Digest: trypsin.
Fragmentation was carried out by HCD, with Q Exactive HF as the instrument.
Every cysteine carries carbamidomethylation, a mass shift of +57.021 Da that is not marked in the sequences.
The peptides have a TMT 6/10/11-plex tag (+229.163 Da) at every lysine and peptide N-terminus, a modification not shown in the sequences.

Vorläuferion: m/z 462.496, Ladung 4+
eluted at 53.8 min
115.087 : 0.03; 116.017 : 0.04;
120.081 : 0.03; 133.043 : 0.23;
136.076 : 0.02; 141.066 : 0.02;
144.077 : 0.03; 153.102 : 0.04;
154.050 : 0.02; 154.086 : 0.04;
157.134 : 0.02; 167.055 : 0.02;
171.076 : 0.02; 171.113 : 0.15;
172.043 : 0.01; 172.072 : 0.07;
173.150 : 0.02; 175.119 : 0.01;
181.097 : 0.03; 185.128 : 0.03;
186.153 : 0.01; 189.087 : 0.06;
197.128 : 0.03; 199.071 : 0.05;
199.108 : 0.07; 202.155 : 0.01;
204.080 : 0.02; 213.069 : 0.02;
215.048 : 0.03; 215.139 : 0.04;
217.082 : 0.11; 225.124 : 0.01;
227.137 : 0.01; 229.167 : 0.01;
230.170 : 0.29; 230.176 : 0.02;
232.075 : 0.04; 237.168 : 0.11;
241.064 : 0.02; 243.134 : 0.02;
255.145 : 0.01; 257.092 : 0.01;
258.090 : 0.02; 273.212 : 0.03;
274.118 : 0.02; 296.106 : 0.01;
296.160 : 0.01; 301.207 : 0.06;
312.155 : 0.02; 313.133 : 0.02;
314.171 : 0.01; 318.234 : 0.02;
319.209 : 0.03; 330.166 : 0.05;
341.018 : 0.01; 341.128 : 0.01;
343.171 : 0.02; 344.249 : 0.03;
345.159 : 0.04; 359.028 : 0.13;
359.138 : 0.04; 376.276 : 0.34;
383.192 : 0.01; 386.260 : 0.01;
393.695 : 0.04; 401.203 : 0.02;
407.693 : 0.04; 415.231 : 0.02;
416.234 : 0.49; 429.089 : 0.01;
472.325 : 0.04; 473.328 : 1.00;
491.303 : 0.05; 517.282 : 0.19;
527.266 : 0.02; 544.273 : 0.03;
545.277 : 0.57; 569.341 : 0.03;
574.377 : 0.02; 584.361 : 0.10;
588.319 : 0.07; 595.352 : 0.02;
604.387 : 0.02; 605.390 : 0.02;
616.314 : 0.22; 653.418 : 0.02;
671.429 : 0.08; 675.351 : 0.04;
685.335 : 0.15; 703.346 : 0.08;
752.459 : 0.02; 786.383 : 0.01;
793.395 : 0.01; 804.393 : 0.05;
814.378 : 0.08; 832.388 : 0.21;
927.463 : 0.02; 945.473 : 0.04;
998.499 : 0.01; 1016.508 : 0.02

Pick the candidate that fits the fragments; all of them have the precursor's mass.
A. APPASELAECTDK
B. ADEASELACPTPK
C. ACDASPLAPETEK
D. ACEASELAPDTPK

The peptide is ADEASELACPTPK (B). Matched fragment ions of the b and y series: 3 for A, 13 for B, 2 for C and 5 for D.

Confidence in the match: 99%
Fragment ions:
376.28: y1
473.33: y2
237.17: y2 2+
574.38: y3
671.43: y4
301.21: b1
416.23: b2
545.28: b3
616.31: b4
703.35: b5
832.39: b6
945.47: b7
1016.51: b8
653.42: y4-H2O
527.27: b3-H2O
685.34: b5-H2O
814.38: b6-H2O
927.46: b7-H2O
998.50: b8-H2O
273.21: a1
517.28: a3
588.32: a4
675.35: a5
804.39: a6
157.13: internal LA-CO
171.11: internal PT-CO
181.10: internal PT-H2O
185.13: internal LA
189.09: internal SE-CO
199.07: internal SE-H2O
199.11: internal PT
204.08: internal AC-CO
215.14: internal EL-CO
217.08: internal SE
225.12: internal EL-H2O
232.08: internal AC
243.13: internal EL
258.09: internal CP
296.16: internal PTP
312.16: internal SEL-H2O
314.17: internal ELA
330.17: internal SEL
341.13: internal CPT-H2O
345.16: internal LAC
359.14: internal CPT
401.20: internal ASEL
133.04: imm(C(cam))
230.17: tag ion